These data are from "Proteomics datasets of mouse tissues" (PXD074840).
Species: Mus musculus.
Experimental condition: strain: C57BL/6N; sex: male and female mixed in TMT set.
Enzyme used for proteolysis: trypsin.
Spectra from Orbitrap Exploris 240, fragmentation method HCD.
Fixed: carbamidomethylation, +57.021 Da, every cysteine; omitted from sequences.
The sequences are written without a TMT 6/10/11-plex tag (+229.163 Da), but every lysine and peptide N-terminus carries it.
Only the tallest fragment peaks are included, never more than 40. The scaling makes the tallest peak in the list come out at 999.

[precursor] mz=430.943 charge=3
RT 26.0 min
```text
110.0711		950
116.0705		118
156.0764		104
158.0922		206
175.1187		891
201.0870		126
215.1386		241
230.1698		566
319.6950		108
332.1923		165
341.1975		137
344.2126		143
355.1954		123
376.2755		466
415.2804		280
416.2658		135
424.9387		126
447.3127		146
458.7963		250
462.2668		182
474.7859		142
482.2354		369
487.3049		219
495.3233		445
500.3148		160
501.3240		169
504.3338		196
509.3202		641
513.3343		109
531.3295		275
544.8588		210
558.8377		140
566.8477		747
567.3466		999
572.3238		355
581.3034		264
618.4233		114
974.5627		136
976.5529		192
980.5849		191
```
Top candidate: LKESTVR, high
Modified residues: only the fixed ones | Formula: C51[13C]8H105N13[15N]2O16 | Monoisotopic mass: 1289.8073 Da | Protein: Sorting nexin-3 (Snx3, O70492) | Protein positions: 62-68 | Organism: Mus musculus | Residues whose order the peaks leave open: K2-E3
What each peak is:
- 175.1187: y1
- 509.3202: b5++
- 230.1698: tag ion
- 415.2804: b3++
- 458.7963: b4++
- 158.0922: y1-NH3
- 462.2668: y4
- 500.3148: b5-H2O++
- 474.7859: y6++
- 424.9387: precursor-H2O+++